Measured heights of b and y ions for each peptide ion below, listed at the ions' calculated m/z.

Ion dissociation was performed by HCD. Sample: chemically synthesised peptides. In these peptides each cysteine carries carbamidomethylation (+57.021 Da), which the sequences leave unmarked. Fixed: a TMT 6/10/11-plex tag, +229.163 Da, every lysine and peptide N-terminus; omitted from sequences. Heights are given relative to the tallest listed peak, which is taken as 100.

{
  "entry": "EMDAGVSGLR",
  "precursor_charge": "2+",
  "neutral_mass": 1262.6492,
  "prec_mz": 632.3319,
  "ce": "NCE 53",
  "peakList": [[832.41, 3, "b6"], [774.41, 1, "y8"], [733.34, 39, "b5"], [676.32, 24, "b4"], [659.38, 16, "y7"], [605.28, 96, "b3"], [588.35, 3, "y6"], [531.32, 2, "y5"], [490.25, 17, "b2"], [432.26, 7, "y4"], [359.21, 65, "b1"], [288.20, 7, "y2"], [175.12, 100, "y1"]]
}

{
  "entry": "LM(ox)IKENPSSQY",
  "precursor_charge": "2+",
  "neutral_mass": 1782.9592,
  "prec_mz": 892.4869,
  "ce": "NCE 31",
  "peakList": [[1474.83, 5, "b9"], [1441.72, 8, "y10"], [1294.68, 16, "y9"], [1203.72, 25, "b6"], [1181.60, 27, "y8"], [1089.67, 11, "b5"], [960.63, 7, "b4"], [801.95, 67, "b10^2"], [737.92, 48, "b9^2"], [695.30, 8, "y6"], [694.40, 63, "b8^2"], [650.89, 22, "b7^2"], [603.37, 16, "b3"], [602.36, 100, "b6^2"], [581.26, 66, "y5"], [545.34, 30, "b5^2"], [490.29, 25, "b2"], [484.20, 3, "y4"], [397.17, 7, "y3"], [343.25, 70, "b1"], [310.14, 10, "y2"], [182.08, 4, "y1"]]
}

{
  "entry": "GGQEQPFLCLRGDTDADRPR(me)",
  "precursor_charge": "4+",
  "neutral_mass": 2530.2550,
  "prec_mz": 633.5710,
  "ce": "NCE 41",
  "peakList": [[1045.49, 2, "b17^2"], [1016.48, 2, "y9"], [973.49, 2, "b7"], [952.46, 8, "b15^2"], [901.95, 9, "y15^2"], [894.95, 4, "b14^2"], [853.43, 2, "y14^2"], [844.43, 14, "y7"], [826.43, 4, "b6"], [779.89, 3, "y13^2"], [758.40, 2, "b11^2"], [743.38, 4, "y6"], [729.37, 42, "b5"], [723.35, 4, "y12^2"], [687.34, 1, "y17^3"], [643.33, 2, "y11^2"], [628.35, 10, "y5"], [601.64, 12, "y15^3"], [601.31, 79, "b4"], [569.29, 1, "y14^3"], [557.32, 3, "y4"], [520.26, 1, "y13^3"], [508.74, 6, "y9^2"], [480.23, 2, "y8^2"], [472.27, 96, "b3"], [442.29, 27, "y3"], [429.23, 2, "y11^3"], [422.72, 33, "y7^2"], [372.19, 2, "y6^2"], [344.21, 39, "b2"], [314.68, 100, "y5^2"], [287.19, 16, "b1"], [286.19, 35, "y2"], [279.16, 3, "y4^2"], [221.65, 51, "y3^2"], [189.13, 27, "y1"]]
}

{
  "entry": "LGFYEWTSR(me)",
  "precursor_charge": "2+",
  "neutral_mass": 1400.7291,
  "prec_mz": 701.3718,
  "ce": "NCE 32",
  "peakList": [[1213.61, 29, "b8"], [1126.58, 28, "b7"], [1059.49, 100, "y8"], [1025.53, 36, "b6"], [1002.47, 14, "y7"], [855.40, 29, "y6"], [839.45, 89, "b5"], [710.41, 25, "b4"], [563.29, 44, "y4"], [547.34, 20, "b3"], [400.28, 21, "b2"], [377.21, 6, "y3"], [343.25, 64, "b1"], [276.17, 9, "y2"], [189.13, 53, "y1"]]
}

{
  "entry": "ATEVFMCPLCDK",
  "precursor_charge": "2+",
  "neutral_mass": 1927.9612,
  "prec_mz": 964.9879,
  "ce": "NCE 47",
  "peakList": [[1021.50, 1, "y6"], [908.47, 3, "b6"], [861.47, 6, "y5"], [777.43, 18, "b5"], [764.42, 2, "y4"], [651.33, 9, "y3"], [630.37, 38, "b4"], [531.30, 100, "b3"], [491.30, 6, "y2"], [402.26, 33, "b2"], [376.28, 38, "y1"], [301.21, 42, "b1"]]
}

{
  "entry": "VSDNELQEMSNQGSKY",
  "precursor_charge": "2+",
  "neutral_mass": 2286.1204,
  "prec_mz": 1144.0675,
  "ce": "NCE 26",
  "peakList": [[1144.57, 100, "b8"], [1143.57, 7, "y8"], [1053.53, 3, "b15^2"], [1012.53, 1, "y7"], [887.47, 1, "b6"], [774.38, 1, "b5"], [683.39, 1, "y4"], [531.30, 4, "b3"], [329.24, 2, "b1"]]
}

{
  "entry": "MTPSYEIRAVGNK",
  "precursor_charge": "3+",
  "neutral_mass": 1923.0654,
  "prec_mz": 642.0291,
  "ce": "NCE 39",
  "peakList": [[1462.82, 11, "y11"], [1377.74, 6, "b10"], [1051.53, 11, "b7"], [986.63, 6, "y7"], [938.45, 69, "b6"], [809.41, 41, "b5"], [782.44, 18, "y12^2"], [731.91, 42, "y11^2"], [717.45, 57, "y5"], [646.34, 47, "b4"], [604.32, 10, "b8^2"], [558.34, 10, "y8^2"], [547.34, 100, "y3"], [493.82, 66, "y7^2"], [490.32, 19, "y2"], [462.26, 79, "b2"], [437.28, 7, "y6^2"], [376.28, 96, "y1"], [361.21, 80, "b1"]]
}

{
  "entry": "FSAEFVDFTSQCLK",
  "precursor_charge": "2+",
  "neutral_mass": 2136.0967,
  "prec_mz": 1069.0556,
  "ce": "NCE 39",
  "peakList": [[1473.76, 9, "y10"], [1227.62, 18, "y8"], [1172.58, 16, "b8"], [1112.60, 31, "y7"], [1025.51, 69, "b7"], [965.53, 15, "y6"], [910.49, 27, "b6"], [864.48, 35, "y5"], [811.42, 57, "b5"], [777.45, 18, "y4"], [664.35, 100, "b4"], [649.39, 31, "y3"], [535.31, 40, "b3"], [489.36, 29, "y2"], [464.27, 40, "b2"], [377.24, 40, "b1"], [376.28, 81, "y1"]]
}

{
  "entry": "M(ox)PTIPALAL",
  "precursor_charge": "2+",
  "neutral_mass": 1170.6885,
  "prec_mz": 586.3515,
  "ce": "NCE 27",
  "peakList": [[1040.60, 6, "b8"], [969.56, 26, "b7"], [856.48, 100, "b6"], [688.39, 82, "b4"], [575.31, 4, "b3"], [484.31, 17, "y5"], [377.21, 5, "b1"], [316.22, 5, "y3"], [203.14, 28, "y2"], [132.10, 8, "y1"]]
}